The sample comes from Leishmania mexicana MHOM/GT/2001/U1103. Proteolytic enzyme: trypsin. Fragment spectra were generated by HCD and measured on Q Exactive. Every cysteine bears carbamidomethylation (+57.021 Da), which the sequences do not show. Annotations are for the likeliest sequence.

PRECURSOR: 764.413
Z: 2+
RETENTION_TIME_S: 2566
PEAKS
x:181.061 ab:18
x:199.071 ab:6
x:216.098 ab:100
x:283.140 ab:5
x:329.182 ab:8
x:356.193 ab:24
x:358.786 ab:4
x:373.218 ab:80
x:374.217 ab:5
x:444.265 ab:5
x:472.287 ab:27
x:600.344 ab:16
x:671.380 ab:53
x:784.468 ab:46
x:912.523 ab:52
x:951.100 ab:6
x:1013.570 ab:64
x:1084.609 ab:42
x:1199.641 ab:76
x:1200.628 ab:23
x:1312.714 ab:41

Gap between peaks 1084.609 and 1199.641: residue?
The match is aspartate (D): gap 115.032, residue mass 115.027.

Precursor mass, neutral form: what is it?
(m/z − 1.00728) × 2 = 1526.811 Da.

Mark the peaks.
216.098 b2; 373.218 y3; 1199.641 y11; 1013.570 y9; 671.380 y6; 912.523 y8; 784.468 y7; 1084.609 y10; 1312.714 y12; 472.287 y4; 356.193 y3-17; 600.344 y5; 329.182 b3; 199.071 b2-17

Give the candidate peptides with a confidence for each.
SQLDATQLAQVPTR
Match confidence: 0.99

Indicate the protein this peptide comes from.
Paraflagellar rod protein 1D (LMXM_08_29_1750, E9ALP8), residues 149 to 162 (shared; other genes: 1).

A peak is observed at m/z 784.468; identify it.
m/z: 784.468 | Ion: y7 | Description: the last 7 residues (LAQVPTR), charge 1+

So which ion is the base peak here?
You are looking at b2 at m/z 216.098, which corresponds to the first 2 residues (SQ), charge 1+.

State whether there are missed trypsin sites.
Missed cleavages: none.